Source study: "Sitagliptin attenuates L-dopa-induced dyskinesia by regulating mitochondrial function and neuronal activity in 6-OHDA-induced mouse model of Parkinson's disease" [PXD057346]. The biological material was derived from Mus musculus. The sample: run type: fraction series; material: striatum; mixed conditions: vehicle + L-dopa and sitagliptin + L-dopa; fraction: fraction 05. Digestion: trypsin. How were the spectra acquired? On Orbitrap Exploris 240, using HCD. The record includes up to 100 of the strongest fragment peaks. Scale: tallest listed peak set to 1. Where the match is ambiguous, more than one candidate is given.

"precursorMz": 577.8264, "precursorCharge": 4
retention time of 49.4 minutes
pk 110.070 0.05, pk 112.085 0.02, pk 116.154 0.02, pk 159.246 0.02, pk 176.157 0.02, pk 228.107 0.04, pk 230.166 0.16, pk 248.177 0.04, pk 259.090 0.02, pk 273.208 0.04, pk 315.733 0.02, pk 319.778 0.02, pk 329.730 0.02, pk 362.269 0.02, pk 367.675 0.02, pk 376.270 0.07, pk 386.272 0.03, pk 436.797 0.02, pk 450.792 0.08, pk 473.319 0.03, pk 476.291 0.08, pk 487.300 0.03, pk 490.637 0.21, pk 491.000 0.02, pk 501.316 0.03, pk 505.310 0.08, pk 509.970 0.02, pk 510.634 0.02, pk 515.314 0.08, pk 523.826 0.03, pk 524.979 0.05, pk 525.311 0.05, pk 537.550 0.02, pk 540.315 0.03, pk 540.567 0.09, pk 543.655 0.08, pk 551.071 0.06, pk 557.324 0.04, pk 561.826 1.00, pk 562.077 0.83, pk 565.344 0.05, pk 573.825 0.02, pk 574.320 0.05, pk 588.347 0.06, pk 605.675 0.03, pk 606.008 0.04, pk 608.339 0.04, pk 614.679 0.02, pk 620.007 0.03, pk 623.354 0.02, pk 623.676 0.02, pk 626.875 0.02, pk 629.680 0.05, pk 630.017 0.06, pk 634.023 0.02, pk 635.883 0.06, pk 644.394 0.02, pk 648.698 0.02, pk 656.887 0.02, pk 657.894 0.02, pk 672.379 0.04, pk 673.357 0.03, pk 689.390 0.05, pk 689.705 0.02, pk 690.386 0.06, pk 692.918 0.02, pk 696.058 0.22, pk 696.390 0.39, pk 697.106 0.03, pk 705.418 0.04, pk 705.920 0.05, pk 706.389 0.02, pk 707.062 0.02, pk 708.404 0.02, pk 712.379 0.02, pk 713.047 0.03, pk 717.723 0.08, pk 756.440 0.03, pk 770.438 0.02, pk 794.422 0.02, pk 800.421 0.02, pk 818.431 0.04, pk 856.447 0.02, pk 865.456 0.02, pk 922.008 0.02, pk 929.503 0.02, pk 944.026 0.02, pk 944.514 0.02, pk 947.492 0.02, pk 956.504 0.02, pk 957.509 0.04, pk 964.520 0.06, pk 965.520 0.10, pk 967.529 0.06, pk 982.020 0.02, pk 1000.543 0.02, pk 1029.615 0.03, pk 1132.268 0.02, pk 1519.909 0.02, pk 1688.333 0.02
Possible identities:
  (tmt)-AK(tmt)LEEQLRETM(ox)EK(tmt) - 90%
Elemental formula: C91[13C]12H177N22[15N]3O31S | Monoisotopic mass: 2307.3077 Da | Precursor error: -13.5 ppm | Backbone bonds with an ion: 8 of 12 | Source protein: GrpE protein homolog 1, mitochondrial (Grpel1, Q99LP6) | Protein's organism: Mus musculus | Neutral mass: 2307.276 Da | Stretches of unproven order: A1-K2, Q6-L7, E9-M11
Labelled peaks: prec-64(4+) (561.83), prec-64(4+)+i (562.08), cleaved tag (230.17), y2 (505.31), b8(3+) (476.29), b5(2+) (515.31), b4(2+) (450.79), y1 (376.27), b7(2+) (635.88), y3-64 (588.35), y4-64 (689.39), b8-17(2+)+i (705.92), a1 (273.21), b8-17(2+) (705.42), y5-64 (818.43), b3(2+) (386.27), b5 (1029.62), y2-18 (487.30), imm. R-17 (112.09), b7-18(2+) (626.88), b2(2+) (329.73)